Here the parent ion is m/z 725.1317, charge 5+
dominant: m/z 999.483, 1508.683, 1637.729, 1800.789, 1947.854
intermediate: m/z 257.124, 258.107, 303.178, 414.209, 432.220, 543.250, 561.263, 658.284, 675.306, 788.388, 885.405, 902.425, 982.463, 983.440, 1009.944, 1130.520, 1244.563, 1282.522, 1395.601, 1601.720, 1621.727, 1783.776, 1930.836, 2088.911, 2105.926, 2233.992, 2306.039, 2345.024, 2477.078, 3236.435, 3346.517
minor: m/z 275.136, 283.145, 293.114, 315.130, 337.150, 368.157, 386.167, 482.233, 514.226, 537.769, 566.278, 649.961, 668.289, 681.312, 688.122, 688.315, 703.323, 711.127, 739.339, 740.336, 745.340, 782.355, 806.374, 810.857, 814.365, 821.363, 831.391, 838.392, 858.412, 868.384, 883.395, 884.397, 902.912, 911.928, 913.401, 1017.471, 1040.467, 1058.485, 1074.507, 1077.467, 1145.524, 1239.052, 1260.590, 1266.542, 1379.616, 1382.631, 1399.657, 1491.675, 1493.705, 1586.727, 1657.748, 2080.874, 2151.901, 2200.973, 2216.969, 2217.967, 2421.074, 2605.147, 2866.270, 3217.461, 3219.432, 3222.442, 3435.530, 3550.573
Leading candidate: ADAQQNKFNKDQQSAFYEILNMPNLNEEQR and a calcium ion in place of two protons (+37.947 Da), position not fixed by the fragments, 0.90
Protein: Immunoglobulin G-binding protein A (spa, P38507) | Precursor neutral mass: 3620.622 Da
Labelled peaks: y2 (303.178), y3 (432.220), y4 (561.263), y5 (675.306), y6 (788.388), y7 (902.425), y8 (999.483), y9 (1130.520), y10 (1244.563), y13 (1637.729), y14 (1800.789), y15 (1947.854), y16²⁺ (1009.944), y17 (2105.926), y18 (2233.992), y20 (2477.078), y20²⁺ (1239.052), y21 (2605.147), y23 (2866.270), y26 (3236.435), y28 (3435.530), y29 (3550.573), b3 (258.107), b4 (386.167), b5 (514.226), b9 (1017.471), b11 (1260.590), b18 (2151.901), y3-H2O (414.209), y4-H2O (543.250), y5-NH3 (658.284), y8-NH3 (982.463), y13-NH3²⁺ (810.857), y14-NH3 (1783.776), y15-NH3 (1930.836), y17-NH3 (2088.911), y18-NH3 (2216.969), y19-NH3 (2345.024), y26-NH3 (3219.432), y27-H2O (3346.517), b4-H2O (368.157), b7-NH3 (739.339), b8-H2O (885.405), b14-NH3 (1586.727), b15-NH3 (1657.748), b16-NH3²⁺ (902.912), int(QQ) (257.124), int(DAQ) (315.130), y18-NH3+i (2217.967)

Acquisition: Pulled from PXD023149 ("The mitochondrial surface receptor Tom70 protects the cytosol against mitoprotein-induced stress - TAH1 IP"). Species sampled: Saccharomyces cerevisiae. The study examines how the mitochondrial outer membrane receptor Tom70 recruits cytosolic chaperones and protects the cytosol from mitochondrial precursor stress. This dataset is a GFP-Trap co-immunoprecipitation of a Tah1-related bait from yeast lysates analysed by LC-MS/MS to identify interaction partners. Yeast glass-bead lysis in NP-40 buffer, GFP-Trap immunoprecipitation, on-bead trypsin digest, C18 StageTip cleanup; 30 cm C18 column, 90 min gradient, Q Exactive HF, data-dependent top15 HCD. Proteolytic enzyme: trypsin. What were the spectra measured on? Q Exactive HF. Where isotope peaks gave a fragment's charge, it was converted to its singly charged m/z.